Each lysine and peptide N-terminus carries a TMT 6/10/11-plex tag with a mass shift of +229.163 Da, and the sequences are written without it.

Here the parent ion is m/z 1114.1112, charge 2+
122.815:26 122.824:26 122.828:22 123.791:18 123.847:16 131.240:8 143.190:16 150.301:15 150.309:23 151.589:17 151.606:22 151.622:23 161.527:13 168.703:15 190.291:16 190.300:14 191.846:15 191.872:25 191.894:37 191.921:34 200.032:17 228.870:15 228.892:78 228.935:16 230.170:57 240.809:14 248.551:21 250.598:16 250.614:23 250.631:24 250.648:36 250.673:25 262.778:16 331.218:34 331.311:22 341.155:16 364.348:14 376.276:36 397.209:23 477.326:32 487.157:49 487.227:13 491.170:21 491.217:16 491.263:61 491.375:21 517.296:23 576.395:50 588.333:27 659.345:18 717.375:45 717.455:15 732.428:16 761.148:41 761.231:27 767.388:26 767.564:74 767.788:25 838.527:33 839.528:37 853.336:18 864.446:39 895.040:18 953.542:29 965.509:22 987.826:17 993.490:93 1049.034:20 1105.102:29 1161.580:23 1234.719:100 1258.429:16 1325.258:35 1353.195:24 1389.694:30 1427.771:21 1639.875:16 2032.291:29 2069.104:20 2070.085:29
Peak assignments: 376.276 y(1) +K; 477.326 y(2) +T; 576.395 y(3) +V; 838.527 y(5) +YV; 953.542 y(6) +D; 1234.719 y(9) +PAL; 1639.875 y(12) +EFE; 331.218 b(1) +T; 517.296 b(2) +W; 588.333 b(3) +A; 717.375 b(4) +E; 864.446 b(5) +F; 993.490 b(6) +E; 1161.580 b(8) +PA; 1389.694 b(10) +LD; 1105.102 p-H2O 2+; 397.209 internal PALD; 659.345 internal PALDYV; 230.170 cleaved tag
Putative peptide: TWAEFEPALDYVVTK (prob. 0.99)
Mods: only the fixed ones
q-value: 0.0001
Source protein: Carbamoyl phosphate synthase large chain (carB, A0A5P5ZBW6)
Position in protein: 342-356
Species: Lacticaseibacillus rhamnosus
Order not fixed by the main ion series: P7-A8, Y11-V12

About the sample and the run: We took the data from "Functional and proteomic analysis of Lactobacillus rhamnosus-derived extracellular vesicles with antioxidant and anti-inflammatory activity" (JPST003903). The sample was taken from Lacticaseibacillus rhamnosus. Sample conditions: strain: BS-Pro-8 (KCTC 15876BP); material: bacterial vesicles (extracellular vesicles and cell-derived vesicles, pooled); method: TMT 6-plex, nano-LC C18, Orbitrap Exploris 480; tmt channels: extracellular vesicles and cell-derived vesicles. Digestion enzyme: trypsin. The data were collected using HCD fragmentation.